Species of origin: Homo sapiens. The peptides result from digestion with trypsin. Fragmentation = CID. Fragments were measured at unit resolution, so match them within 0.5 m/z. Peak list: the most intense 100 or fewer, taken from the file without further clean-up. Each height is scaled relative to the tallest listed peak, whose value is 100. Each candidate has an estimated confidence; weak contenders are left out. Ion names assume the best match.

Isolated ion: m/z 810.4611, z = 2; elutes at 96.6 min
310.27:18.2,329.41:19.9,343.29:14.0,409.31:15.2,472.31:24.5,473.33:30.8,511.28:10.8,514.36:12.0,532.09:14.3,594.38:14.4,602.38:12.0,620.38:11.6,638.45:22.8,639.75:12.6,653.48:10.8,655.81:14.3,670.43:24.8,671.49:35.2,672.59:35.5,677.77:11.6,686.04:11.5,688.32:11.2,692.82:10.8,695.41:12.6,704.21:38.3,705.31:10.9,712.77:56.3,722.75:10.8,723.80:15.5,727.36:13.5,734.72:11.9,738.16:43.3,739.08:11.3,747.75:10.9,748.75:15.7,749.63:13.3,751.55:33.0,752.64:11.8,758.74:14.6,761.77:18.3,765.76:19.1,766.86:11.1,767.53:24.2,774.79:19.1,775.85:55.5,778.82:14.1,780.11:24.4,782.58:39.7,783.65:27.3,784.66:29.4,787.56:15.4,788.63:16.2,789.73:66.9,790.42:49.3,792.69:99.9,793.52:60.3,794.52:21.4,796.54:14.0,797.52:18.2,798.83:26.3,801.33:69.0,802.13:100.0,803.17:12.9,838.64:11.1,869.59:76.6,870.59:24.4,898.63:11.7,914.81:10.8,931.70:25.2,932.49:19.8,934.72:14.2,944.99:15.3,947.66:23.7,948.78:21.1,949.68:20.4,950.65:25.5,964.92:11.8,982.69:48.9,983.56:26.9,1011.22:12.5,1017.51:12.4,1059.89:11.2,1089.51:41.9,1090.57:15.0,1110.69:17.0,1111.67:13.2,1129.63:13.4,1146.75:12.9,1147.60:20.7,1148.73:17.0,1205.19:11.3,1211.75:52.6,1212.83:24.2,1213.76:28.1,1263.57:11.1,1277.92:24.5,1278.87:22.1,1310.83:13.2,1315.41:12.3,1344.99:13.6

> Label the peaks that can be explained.
869.59 → y8
801.33 → parent-H2O++
712.77 → y13++
1211.75 → y11
982.69 → y9
782.58 → y7
751.55 → b7
983.56 → y9 M+1
870.59 → y8 M+1
1212.83 → y11 M+1
638.45 → b6
310.27 → b3
1110.69 → y10
409.31 → b4
594.38 → y5
343.29 → y3
1310.83 → y12
1111.67 → y10 M+1
695.41 → y6
752.64 → b7 M+1
838.64 → b8

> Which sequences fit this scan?
PVLVTQISSTNHPVK (99%)